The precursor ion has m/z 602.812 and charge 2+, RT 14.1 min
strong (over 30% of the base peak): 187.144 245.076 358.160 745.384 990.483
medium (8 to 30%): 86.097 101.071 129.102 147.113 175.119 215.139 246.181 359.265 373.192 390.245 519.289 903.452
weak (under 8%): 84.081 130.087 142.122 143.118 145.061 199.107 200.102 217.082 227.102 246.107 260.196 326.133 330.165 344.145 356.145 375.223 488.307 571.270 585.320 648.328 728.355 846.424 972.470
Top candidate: TLSGTPEESKR, probability 0.99
Chemical formula: C49H85N15O20
Matched intensity: 59%
Neutral mass: 1203.609 Da
Identified fragments: {"187.144": "a2+", "745.384": "y6+", "990.483": "y9+", "86.097": "L/I immonium", "175.119": "y1+", "215.139": "b2+", "373.192": "y6++", "519.289": "y4+", "903.452": "y8+", "390.245": "y3+", "217.082": "internal ES", "84.081": "K-NH3 immonium", "972.470": "y9-H2O+", "728.355": "y6-NH3+", "648.328": "y5+", "571.270": "internal PEESK", "246.107": "internal SGT", "227.102": "internal PE", "356.145": "internal PEE", "846.424": "y7+", "199.107": "internal TP", "145.061": "internal SG"}

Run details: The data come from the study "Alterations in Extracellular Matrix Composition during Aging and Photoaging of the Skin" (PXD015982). Organism(s): Homo sapiens. Sample conditions: material: skin, inner arm (sun-protected). enzyme=trypsin. The instrument used was LTQ Orbitrap Velos.